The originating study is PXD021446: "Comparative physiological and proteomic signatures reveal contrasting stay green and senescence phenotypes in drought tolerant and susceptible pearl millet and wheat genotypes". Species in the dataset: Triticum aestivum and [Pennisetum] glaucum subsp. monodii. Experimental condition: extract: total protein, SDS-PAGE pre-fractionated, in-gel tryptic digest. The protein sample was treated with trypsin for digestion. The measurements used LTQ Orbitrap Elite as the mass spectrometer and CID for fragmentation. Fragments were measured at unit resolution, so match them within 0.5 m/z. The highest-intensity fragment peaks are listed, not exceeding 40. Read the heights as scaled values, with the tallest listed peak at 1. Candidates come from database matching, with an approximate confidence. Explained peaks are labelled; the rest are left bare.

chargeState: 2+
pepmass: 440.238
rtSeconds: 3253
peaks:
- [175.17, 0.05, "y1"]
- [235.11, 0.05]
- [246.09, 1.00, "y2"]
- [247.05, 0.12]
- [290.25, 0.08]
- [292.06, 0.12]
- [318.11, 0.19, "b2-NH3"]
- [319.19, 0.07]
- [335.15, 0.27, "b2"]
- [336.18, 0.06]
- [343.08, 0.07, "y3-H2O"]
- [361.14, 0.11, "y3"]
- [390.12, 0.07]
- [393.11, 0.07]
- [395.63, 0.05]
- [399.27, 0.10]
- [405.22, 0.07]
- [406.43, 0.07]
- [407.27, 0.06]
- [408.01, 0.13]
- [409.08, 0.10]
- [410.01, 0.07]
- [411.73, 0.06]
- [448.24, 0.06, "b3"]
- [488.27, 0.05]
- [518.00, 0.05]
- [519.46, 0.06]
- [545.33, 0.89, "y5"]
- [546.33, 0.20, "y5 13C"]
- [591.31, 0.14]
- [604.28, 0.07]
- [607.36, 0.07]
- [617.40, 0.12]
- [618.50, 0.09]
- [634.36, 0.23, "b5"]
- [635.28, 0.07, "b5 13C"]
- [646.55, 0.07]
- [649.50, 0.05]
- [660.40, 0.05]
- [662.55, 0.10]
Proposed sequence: YK(+43.01)LADAR, 75%; alternatively (+43.01)-YKLADAR, 15%
Localization is not certain.
Observed mass: 878.461 Da